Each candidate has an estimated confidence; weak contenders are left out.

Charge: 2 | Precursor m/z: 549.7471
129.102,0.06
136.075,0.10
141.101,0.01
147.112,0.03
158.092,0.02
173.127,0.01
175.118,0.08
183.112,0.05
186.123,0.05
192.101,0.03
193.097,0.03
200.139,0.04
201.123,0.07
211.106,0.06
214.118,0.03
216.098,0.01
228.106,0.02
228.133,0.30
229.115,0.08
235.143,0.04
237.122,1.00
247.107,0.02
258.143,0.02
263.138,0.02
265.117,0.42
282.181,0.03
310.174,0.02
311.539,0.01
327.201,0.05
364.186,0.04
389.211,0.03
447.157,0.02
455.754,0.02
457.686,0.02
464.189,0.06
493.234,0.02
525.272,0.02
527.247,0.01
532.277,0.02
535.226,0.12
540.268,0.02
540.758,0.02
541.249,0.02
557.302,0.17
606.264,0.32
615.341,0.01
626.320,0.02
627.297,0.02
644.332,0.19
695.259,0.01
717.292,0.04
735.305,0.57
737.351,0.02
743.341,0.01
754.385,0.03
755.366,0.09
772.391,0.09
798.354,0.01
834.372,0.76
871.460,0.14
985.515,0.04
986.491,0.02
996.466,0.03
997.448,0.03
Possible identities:
#1 TYVEAAC[Carbamidomethyl]ER [99%]
PTMs: carbamidomethylation on C7; Chemical formula: C45H71N13O17S; Calculated mass: 1097.4812 Da; Precursor error: -1.4 ppm; Cleavages seen: 6 of 8; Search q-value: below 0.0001; Source protein: ANK_REP_REGION domain-containing protein (CELE_F22G12.4, O45398); Residues: 568-576; Species: Caenorhabditis elegans; Observed mass: 1097.480 Da; Order not shown by the fragments: T1-Y2, C7-E8
Peak assignments:
129.102,0.06 unassigned
136.075,0.10 Imm-Y
141.101,0.01 unassigned
147.112,0.03 unassigned
158.092,0.02 y1-17
173.127,0.01 unassigned
175.118,0.08 y1
183.112,0.05 unassigned
186.123,0.05 unassigned
192.101,0.03 unassigned
193.097,0.03 unassigned
200.139,0.04 unassigned
201.123,0.07 int VE-28
211.106,0.06 int VE-18
214.118,0.03 unassigned
216.098,0.01 unassigned
228.106,0.02 unassigned
228.133,0.30 unassigned
229.115,0.08 int VE
235.143,0.04 int YV-28
237.122,1.00 a2
247.107,0.02 b2-18
258.143,0.02 unassigned
263.138,0.02 int YV
265.117,0.42 b2
282.181,0.03 unassigned
310.174,0.02 unassigned
311.539,0.01 unassigned
327.201,0.05 unassigned
364.186,0.04 b3
389.211,0.03 unassigned
447.157,0.02 unassigned
455.754,0.02 unassigned
457.686,0.02 unassigned
464.189,0.06 y3
493.234,0.02 unassigned
525.272,0.02 unassigned
527.247,0.01 unassigned
532.277,0.02 unassigned
535.226,0.12 y4
540.268,0.02 unassigned
540.758,0.02 unassigned
541.249,0.02 unassigned
557.302,0.17 unassigned
606.264,0.32 y5
615.341,0.01 unassigned
626.320,0.02 unassigned
627.297,0.02 unassigned
644.332,0.19 unassigned
695.259,0.01 unassigned
717.292,0.04 y6-18
735.305,0.57 y6
737.351,0.02 unassigned
743.341,0.01 unassigned
754.385,0.03 unassigned
755.366,0.09 unassigned
772.391,0.09 unassigned
798.354,0.01 unassigned
834.372,0.76 y7
871.460,0.14 unassigned
985.515,0.04 unassigned
986.491,0.02 unassigned
996.466,0.03 unassigned
997.448,0.03 unassigned

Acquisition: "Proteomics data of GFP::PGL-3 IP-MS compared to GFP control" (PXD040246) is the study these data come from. This one is from Caenorhabditis elegans. Sample conditions: material: embryos; treatment: heat stress (26 °C); extract: GFP-Trap immunoprecipitation. Digest: trypsin. The mass spectrometer used was Orbitrap Exploris 480, with HCD as the fragmentation method.